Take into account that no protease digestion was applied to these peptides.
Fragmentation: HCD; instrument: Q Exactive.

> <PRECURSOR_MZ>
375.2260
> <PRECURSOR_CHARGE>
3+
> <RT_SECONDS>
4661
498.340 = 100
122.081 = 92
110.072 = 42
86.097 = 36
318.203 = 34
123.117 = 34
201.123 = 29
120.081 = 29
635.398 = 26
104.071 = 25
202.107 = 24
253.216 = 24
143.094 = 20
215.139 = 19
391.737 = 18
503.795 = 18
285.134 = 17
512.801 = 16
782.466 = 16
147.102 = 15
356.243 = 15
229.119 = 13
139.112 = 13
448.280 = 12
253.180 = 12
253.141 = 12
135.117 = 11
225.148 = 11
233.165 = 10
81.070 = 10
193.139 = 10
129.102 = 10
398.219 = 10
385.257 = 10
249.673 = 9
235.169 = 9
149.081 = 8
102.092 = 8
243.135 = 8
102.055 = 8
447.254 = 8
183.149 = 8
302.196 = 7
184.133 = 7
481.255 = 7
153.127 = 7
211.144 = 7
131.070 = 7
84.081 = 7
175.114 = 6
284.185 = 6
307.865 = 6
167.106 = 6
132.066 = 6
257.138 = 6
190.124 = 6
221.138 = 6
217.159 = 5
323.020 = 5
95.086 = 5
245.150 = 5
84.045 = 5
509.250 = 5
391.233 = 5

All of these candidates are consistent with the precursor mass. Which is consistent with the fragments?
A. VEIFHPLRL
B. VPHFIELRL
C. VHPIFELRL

Answer A: VEIFHPLRL.

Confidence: 0.99
Ions assigned: {"498.34": "y(4)", "110.07": "H immonium", "86.10": "L/I immonium", "318.20": "y(5)(2+)", "201.12": "a(2)", "120.08": "F immonium", "635.40": "y(5)", "215.14": "int. EI-CO", "391.74": "y(6)(2+)", "503.80": "y(8)-H2O(2+)", "285.13": "int. FH", "512.80": "y(8)(2+)", "782.47": "y(6)", "229.12": "b(2)", "448.28": "y(7)(2+)", "398.22": "int. IFH", "249.67": "y(4)(2+)", "243.14": "int. EI", "102.06": "E immonium", "183.15": "int. PL-CO", "211.14": "int. PL", "257.14": "int. FH-CO", "84.05": "E-H2O immonium"}